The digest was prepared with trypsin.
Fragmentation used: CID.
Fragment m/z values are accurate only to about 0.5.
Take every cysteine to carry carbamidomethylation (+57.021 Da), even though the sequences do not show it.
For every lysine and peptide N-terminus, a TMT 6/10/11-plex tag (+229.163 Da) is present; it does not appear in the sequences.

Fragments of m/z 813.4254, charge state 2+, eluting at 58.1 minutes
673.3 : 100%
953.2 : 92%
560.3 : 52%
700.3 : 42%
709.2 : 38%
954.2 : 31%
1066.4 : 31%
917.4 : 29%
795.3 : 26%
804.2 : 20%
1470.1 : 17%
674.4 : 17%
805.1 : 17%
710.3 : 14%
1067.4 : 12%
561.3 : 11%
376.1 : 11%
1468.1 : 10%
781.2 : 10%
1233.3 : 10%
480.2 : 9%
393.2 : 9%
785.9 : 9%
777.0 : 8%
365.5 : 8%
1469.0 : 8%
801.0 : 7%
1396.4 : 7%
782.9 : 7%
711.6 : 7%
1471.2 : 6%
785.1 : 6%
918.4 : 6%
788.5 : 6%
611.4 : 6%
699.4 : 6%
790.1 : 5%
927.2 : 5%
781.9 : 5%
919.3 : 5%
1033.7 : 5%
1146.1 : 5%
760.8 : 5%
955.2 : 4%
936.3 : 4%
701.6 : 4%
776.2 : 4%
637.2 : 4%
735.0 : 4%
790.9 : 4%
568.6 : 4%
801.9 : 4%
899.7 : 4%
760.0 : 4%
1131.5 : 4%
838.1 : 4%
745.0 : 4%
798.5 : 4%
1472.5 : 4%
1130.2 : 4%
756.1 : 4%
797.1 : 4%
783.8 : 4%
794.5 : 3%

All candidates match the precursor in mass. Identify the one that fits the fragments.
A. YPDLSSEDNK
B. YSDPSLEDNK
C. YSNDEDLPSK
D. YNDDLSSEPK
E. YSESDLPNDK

Final answer: C, YSNDEDLPSK. Matched b and y ions by option: 5 for A, 5 for B, 13 for C, 5 for D and 5 for E.

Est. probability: 99%
Peak identities:
376.1: y1
393.2: b1
480.2: b2
560.3: y3
561.3: y3 M+1
673.3: y4
674.4: y4 M+1
709.2: b4
710.3: b4 M+1
804.2: p-H2O 2+
838.1: b5
917.4: y6
918.4: y6 M+1
936.3: b6-NH3
953.2: b6
954.2: b6 M+1
1066.4: b7
1067.4: b7 M+1
1233.3: b9-NH3 or y9